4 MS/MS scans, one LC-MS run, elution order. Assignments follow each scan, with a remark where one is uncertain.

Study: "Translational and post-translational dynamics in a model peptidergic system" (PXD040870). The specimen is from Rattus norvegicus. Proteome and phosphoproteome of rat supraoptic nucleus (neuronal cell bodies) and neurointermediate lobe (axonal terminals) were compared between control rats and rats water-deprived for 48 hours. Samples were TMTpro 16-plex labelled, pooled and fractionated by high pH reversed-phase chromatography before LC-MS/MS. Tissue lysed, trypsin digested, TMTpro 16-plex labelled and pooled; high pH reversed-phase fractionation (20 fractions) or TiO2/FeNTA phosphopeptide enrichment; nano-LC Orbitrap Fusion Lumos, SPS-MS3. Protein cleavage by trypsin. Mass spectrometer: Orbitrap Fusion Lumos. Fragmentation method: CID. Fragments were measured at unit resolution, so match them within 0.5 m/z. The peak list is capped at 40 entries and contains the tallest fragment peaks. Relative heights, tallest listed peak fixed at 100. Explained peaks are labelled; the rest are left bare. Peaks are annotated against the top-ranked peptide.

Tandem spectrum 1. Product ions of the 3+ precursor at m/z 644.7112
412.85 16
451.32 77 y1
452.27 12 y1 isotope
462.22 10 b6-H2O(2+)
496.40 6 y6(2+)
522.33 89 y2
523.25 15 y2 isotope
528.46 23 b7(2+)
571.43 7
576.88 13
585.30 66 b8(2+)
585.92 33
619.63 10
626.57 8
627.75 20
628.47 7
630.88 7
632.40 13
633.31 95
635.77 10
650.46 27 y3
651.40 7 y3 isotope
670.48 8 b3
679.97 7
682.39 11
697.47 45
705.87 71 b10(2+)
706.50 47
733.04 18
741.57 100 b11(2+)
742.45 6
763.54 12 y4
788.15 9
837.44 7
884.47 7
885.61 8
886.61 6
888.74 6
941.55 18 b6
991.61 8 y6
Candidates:
1. (tmtpro)-HLN(deam)ATVNNLQAK(tmtpro): 90%

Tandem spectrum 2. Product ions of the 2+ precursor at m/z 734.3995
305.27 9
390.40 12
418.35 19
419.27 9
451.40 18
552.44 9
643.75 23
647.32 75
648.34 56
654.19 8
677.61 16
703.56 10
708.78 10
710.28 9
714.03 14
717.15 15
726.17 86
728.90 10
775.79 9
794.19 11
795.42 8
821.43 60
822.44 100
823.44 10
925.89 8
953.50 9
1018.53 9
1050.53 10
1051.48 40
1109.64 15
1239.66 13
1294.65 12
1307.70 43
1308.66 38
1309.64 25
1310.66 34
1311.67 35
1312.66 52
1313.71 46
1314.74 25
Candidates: unassigned

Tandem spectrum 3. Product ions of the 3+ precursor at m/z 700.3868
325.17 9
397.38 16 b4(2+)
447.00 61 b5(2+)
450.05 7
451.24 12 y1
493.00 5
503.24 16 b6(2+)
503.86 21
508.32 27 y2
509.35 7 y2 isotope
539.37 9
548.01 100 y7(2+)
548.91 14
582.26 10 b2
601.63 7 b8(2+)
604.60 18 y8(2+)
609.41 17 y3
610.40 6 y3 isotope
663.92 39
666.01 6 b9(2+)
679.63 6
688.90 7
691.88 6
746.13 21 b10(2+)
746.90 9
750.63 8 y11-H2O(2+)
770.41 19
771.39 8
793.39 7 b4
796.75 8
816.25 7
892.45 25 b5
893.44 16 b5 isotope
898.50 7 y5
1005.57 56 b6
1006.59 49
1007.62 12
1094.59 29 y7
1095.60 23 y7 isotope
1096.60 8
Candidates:
1. (tmtpro)-YNPNVLPVQ(deam)C(cam)TGK(tmtpro): 95%

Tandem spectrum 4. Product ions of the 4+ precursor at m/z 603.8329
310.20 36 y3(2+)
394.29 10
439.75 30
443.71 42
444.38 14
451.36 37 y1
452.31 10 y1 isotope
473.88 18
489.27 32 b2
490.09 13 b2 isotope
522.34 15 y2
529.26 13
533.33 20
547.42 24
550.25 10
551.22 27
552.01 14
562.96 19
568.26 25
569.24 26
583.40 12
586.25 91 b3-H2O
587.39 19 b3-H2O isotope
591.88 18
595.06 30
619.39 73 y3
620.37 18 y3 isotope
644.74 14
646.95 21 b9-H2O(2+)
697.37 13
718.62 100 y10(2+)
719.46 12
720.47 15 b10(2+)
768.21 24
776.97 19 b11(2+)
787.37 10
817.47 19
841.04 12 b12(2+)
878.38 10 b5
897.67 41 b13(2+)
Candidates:
1. (tmtpro)-PSDNC(cam)VFSVELQLPAK(tmtpro): 99%